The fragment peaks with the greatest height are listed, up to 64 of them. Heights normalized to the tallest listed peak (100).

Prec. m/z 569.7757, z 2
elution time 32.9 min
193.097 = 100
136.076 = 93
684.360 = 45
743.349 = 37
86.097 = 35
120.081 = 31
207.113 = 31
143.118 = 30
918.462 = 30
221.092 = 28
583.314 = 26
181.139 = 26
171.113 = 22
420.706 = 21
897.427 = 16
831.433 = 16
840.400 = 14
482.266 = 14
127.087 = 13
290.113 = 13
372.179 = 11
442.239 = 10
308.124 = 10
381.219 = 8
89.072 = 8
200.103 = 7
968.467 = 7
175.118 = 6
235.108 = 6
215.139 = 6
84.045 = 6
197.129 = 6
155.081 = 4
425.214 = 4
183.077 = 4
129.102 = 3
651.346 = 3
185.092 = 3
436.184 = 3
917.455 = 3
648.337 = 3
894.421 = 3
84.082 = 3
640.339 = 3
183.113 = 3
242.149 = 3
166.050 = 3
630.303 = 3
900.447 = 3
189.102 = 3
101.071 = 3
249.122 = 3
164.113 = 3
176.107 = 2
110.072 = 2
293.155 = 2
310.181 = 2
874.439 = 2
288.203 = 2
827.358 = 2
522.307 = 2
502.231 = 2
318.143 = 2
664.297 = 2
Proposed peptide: GYSFTTTAER(+6) (very high, 99%)
Modified residues: a heavy SILAC label on R10; Chemical formula: C43[13C]6H73N13O18; Error: -2.6 ppm; Cleavages seen: 8 of 9; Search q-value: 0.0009; Residues whose order the peaks leave open: G1-Y2
Annotated peaks:
84.045,imm E-H2O
120.081,imm F
136.076,imm Y
164.113,y1-NH3+
181.139,y1+
193.097,a2+
207.113,internal-SF-CO
221.092,b2+
235.108,internal-SF
249.122,internal-FT
290.113,b3-H2O+
293.155,y2-NH3+
308.124,b3+
310.181,y2+
381.219,y3+
482.266,y4+
583.314,y5+
684.360,y6+
831.433,y7+
900.447,y8-H2O+
918.462,y8+

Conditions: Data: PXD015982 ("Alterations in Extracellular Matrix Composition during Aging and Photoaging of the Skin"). The sample was sourced from Homo sapiens. Cryo-milled skin was extracted step-wise into a cellular fraction (NaCl/CHAPS), a soluble ECM fraction (chaotrope) and an insoluble ECM fraction (CNBr digest). Each fraction was digested by FASP with trypsin and analysed by nanoLC C18 120-min gradient on an LTQ Orbitrap Velos with top-20 CID. Experimental condition: material: skin, hip; extract: cellular fraction (NaCl/CHAPS). The protease here was trypsin. MS used: LTQ Orbitrap Velos.